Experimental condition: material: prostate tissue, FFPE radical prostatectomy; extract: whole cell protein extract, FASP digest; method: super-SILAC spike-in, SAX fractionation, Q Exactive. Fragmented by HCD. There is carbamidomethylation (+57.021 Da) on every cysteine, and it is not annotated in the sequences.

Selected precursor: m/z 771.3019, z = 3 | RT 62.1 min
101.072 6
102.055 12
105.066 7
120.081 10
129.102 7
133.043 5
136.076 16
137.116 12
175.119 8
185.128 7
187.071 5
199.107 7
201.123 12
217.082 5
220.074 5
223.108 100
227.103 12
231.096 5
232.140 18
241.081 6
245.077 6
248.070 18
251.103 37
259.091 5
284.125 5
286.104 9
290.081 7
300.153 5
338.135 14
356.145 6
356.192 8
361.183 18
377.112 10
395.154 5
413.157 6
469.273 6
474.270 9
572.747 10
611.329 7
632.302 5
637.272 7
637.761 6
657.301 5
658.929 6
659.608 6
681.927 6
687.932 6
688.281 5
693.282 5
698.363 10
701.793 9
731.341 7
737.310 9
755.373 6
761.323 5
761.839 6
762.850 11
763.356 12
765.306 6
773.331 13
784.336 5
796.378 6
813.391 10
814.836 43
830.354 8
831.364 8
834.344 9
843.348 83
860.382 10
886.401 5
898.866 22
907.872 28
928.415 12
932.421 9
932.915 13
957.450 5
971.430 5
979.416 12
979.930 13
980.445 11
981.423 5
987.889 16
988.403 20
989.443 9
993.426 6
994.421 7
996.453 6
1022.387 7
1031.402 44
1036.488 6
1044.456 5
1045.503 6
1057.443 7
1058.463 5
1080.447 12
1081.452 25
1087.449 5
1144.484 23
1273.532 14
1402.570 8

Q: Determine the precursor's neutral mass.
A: The expression (m/z − 1.00728) × 3 evaluates to 2310.884 Da.

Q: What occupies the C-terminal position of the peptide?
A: R (arginine).

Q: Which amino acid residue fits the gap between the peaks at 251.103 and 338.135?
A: Taking the difference yields 87.032, in agreement with serine (S), residue mass 87.032.

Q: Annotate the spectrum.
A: 175.119 y1 | 232.140 y2 | 361.183 y3 | 474.270 y4 | 611.329 y5 | 698.363 y6 | 813.391 y7 | 928.415 y8 | 1057.443 y9 | 1144.484 y10 | 572.747 y10²⁺ | 1273.532 y11 | 637.272 y11²⁺ | 1402.570 y12 | 701.793 y12²⁺ | 814.836 y14²⁺ | 843.348 y15²⁺ | 907.872 y16²⁺ | 987.889 y17²⁺ | 658.929 y17³⁺ | 1031.402 y18²⁺ | 687.932 y18³⁺ | 251.103 b2 | 338.135 b3 | 693.282 y12-NH3²⁺ | 834.344 y15-H2O²⁺ | 898.866 y16-H2O²⁺ | 1022.387 y18-H2O²⁺ | 223.108 a2 | 765.306 prec-H2O³⁺ | 187.071 internal EG | 199.107 internal PE-CO | 217.082 internal ES | 220.074 internal SC-CO | 227.103 internal PE | 231.096 internal EE-CO | 241.081 internal EE-H2O | 245.077 internal ED | 248.070 internal SC | 259.091 internal EE | 284.125 internal EGP | 290.081 internal CE | 300.153 internal LEG | 356.145 internal PEE | 377.112 internal SCE | 102.055 imm. E | 133.043 imm. C(cam) | 136.076 imm. Y

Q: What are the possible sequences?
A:
- SYSCEGPEEESEDDSHLEGR - 0.99